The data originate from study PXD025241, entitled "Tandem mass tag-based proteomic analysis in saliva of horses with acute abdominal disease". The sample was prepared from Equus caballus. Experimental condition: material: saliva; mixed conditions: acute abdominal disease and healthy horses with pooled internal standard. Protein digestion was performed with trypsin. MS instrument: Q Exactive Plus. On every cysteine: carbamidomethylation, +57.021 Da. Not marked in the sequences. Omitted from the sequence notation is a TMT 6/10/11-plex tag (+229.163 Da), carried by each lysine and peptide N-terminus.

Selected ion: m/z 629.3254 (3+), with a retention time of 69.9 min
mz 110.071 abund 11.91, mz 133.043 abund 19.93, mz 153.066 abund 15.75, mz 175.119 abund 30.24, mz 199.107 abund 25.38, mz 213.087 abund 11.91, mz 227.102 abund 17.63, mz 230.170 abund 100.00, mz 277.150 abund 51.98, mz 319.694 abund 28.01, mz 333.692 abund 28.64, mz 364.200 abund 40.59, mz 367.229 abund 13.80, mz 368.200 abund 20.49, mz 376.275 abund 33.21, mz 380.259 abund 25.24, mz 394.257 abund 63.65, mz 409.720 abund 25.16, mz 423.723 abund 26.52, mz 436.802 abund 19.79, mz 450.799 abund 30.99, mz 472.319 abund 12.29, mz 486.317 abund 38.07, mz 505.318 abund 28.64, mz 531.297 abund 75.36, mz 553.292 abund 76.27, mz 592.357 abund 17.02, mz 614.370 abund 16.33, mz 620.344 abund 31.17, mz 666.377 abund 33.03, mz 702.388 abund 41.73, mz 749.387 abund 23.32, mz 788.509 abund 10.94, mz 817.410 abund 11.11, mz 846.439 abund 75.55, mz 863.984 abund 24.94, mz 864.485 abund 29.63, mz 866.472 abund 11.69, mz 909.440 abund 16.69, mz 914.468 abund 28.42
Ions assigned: 110.071 (immonium H), 133.043 (immonium C(cam)), 230.170 (cleaved tag), 277.150 (b3(2+)), 333.692 (b4(2+)), 367.229 (b1), 376.275 (y1), 423.723 (y5(2+)), 505.318 (y2), 553.292 (b3), 620.344 (y3), 666.377 (b4), 749.387 (y4), 846.439 (y5), 909.440 (b6-18)
First choice: HADICTLPEDEK (probable)
Modifications: only the fixed ones
Molecular formula: C75[13C]8H134N18[15N]2O27S
Monoisotopic mass: 1884.9657 Da
Explained intensity: 46%
Bond coverage: 8 of 11
Source protein: Albumin (ALB, P35747)
Position in protein: 533-544
Protein's organism: Equus caballus
Order not fixed by the main ion series: A2-D3, C5-L7